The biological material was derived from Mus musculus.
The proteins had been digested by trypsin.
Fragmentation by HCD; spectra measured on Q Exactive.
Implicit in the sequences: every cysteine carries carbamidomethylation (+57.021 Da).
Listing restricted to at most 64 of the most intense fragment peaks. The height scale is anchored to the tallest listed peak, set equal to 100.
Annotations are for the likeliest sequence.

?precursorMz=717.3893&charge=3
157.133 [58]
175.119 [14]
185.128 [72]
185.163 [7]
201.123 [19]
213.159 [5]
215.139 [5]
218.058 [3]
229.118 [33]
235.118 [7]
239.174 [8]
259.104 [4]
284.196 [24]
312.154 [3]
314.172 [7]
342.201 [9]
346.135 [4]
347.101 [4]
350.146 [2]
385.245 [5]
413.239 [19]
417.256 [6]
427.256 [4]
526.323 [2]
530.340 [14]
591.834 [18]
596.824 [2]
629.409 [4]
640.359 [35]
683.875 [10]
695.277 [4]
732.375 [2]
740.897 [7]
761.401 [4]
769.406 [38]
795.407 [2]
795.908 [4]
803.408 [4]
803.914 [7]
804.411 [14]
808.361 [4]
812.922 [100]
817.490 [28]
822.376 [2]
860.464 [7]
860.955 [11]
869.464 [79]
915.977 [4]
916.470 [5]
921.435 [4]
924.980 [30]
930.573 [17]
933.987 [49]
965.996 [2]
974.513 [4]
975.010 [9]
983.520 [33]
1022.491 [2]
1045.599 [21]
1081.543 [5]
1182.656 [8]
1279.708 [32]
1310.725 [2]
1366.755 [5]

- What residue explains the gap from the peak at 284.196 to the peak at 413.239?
  Spacing 129.043 -> glutamate (E), residue mass 129.043.

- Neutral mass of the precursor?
  2149.146 Da, obtained as 3 × (m/z − 1.00728).

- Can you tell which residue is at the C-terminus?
  Arginine, i.e. R.

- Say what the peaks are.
  175.119 = y1 +R, 417.256 = y2 +K(gg), 530.340 = y3 +L, 629.409 = y4 +V, 817.490 = y6 +TS, 930.573 = y7 +I, 1045.599 = y8 +D, 1182.656 = y9 +H, 591.834 = y9++, 1279.708 = y10 +P, 640.359 = y10++, 683.875 = y11++ +S, 740.897 = y12++ +N, 769.406 = y13++ +G, 812.922 = y14++ +S, 869.464 = y15++ +L, 933.987 = y16++ +E, 983.520 = y17++ +V, 185.128 = b2 +AL, 284.196 = b3 +V, 413.239 = b4 +E, 526.323 = b5 +L, 732.375 = y12-NH3++, 803.914 = y14-H2O++, 804.411 = y14-NH3++, 860.464 = y15-H2O++, 860.955 = y15-NH3++, 924.980 = y16-H2O++, 974.513 = y17-H2O++, 975.010 = y17-NH3++, 157.133 = a2, 385.245 = a4, 185.163 = int LV-CO, 201.123 = int LS, 213.159 = int LV, 215.139 = int IT, 229.118 = int VE, 235.118 = int PH, 259.104 = int SGN, 342.201 = int LVE, 346.135 = int SGNS, 350.146 = int PHD

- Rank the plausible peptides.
  ALVELSGNSPHDITSVLK(gg)R
Conf.: 99%
Alternative assignments: -